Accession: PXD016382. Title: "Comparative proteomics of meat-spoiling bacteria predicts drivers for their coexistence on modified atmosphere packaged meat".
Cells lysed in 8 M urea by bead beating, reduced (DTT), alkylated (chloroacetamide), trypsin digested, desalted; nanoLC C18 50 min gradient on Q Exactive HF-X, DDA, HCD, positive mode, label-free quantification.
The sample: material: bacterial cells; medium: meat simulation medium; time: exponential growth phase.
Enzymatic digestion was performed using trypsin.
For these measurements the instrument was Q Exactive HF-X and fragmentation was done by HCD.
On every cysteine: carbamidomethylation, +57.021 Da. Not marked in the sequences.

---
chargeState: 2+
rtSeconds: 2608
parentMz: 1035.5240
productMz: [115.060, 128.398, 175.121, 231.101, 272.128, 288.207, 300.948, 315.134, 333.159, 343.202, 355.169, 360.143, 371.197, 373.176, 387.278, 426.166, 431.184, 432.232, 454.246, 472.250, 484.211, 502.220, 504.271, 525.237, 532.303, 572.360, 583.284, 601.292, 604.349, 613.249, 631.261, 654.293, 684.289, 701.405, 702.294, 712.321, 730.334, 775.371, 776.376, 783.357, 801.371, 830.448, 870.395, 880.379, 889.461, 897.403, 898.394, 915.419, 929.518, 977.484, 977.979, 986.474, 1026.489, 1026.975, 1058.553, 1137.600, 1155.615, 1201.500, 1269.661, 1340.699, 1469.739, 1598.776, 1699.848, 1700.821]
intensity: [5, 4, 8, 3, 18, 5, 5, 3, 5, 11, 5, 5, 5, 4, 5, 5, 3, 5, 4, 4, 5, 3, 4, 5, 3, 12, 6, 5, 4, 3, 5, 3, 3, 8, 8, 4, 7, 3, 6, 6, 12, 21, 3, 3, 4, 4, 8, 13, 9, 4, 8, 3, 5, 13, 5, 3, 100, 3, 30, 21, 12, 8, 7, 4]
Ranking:
1. VGDVTEEANPEVEEGQVIR: 0.90
Modified residues: none
Formula: C86H140N24O35
Theoretical neutral mass: 2068.9913 Da
Precursor error: +20.4 ppm
Taxon: Carnobacterium maltaromaticum
Explained peaks:
| m/z | ion |
|---|---|
| 175.121 | y1 |
| 231.101 | int(TE) |
| 272.128 | b3 |
| 288.207 | y2 |
| 315.134 | int(EAN) |
| 343.202 | a4 |
| 360.143 | int(TEE) |
| 371.197 | b4 |
| 373.176 | int(GDVT) |
| 387.278 | y3 |
| 431.184 | int(TEEA) |
| 472.250 | b5 |
| 572.360 | y5 |
| 583.284 | b6-H2O |
| 601.292 | b6 |
| 701.405 | y6 |
| 712.321 | b7-H2O |
| 730.334 | b7 |
| 783.357 | b8-H2O |
| 801.371 | b8 |
| 830.448 | y7 |
| 897.403 | b9-H2O |
| 898.394 | b9-NH3 |
| 915.419 | b9 |
| 929.518 | y8 |
| 1058.553 | y9 |
| 1137.600 | y10-H2O |
| 1155.615 | y10 |
| 1269.661 | y11 |
| 1340.699 | y12 |
| 1469.739 | y13 |
| 1598.776 | y14 |
| 1699.848 | y15 |